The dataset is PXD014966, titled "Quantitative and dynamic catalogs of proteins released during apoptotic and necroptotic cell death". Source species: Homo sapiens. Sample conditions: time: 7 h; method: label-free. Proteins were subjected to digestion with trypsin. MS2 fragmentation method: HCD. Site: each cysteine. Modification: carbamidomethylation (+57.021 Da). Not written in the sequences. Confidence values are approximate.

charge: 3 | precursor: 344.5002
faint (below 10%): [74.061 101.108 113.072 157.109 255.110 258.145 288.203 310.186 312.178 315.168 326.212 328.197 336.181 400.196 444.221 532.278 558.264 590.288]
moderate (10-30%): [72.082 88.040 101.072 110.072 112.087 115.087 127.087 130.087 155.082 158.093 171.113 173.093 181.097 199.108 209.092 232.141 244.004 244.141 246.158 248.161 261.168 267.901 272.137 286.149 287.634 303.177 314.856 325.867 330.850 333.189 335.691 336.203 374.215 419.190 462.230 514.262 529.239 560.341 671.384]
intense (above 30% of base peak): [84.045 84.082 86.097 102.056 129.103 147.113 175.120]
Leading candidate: DRQEEAQR, 99%
Elemental formula: C39H66N16O17
Error: -0.4 ppm
Matched intensity: 33%
Bonds covered: 6 of 7
Protein: Ubiquitin carboxyl-terminal hydrolase 8 (USP8, P40818)
Residues: 126-133
Peaks accounted for:
175.120 y1
102.056 imm. E
84.045 imm. E-18
112.087 imm. R-17
374.215 y3
303.177 y2
88.040 a1
158.093 y1-17
244.141 a2
101.072 imm. Q
286.149 y2-17
272.137 b2
529.239 b4
400.196 b3
255.110 b2-17
157.109 y1-18